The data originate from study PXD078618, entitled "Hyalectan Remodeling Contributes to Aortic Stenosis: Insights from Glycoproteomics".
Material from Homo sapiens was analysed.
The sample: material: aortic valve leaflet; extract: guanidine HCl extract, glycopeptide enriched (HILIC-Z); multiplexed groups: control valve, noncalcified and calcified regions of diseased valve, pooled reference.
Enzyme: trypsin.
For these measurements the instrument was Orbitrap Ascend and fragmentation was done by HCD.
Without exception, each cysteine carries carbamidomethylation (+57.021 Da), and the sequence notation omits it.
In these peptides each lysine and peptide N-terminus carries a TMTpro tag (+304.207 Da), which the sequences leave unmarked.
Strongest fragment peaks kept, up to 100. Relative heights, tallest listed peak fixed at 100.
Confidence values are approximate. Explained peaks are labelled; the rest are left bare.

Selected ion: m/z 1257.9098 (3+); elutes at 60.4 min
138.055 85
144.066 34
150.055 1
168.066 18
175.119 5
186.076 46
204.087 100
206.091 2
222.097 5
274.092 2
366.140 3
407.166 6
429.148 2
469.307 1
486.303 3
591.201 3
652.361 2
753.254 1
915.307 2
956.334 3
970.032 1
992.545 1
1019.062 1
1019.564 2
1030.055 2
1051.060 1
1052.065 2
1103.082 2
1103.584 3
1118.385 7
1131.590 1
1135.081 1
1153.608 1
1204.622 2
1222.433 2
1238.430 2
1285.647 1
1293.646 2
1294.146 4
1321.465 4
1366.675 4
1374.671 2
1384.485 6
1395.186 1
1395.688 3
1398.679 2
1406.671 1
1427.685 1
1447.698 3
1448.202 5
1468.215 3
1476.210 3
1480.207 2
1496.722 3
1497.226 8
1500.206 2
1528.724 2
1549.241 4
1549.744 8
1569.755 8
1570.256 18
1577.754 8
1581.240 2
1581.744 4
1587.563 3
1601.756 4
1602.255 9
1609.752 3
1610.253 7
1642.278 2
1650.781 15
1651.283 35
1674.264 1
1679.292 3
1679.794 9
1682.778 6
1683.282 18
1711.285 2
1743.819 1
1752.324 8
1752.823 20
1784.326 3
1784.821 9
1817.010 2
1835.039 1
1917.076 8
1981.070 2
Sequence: no confident match
Observed mass: 3770.708 Da